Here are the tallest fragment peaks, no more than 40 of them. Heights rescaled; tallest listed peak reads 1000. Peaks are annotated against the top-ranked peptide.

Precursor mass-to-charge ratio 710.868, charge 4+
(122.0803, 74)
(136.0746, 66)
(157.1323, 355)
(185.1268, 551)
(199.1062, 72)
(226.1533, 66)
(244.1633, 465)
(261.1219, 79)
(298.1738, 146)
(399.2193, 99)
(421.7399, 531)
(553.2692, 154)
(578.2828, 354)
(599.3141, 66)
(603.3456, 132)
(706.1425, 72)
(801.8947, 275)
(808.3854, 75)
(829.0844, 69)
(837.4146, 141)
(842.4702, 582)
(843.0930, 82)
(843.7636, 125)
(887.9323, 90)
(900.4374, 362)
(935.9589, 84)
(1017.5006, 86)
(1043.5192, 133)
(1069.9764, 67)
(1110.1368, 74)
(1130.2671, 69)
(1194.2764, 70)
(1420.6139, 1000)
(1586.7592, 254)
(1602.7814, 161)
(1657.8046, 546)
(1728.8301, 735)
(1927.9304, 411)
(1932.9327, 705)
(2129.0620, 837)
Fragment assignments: no ion series assigned
Peptide matches: none found
Measured neutral mass: 2839.443 Da

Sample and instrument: The sample was prepared from Arabidopsis thaliana. Recorded for this sample: strain: Col-0; extract: anti-YFP co-immunoprecipitate. Protease: trypsin. Spectra from Q Exactive. Processing: isotope clusters collapsed and converted to charge 1; other peaks left as measured.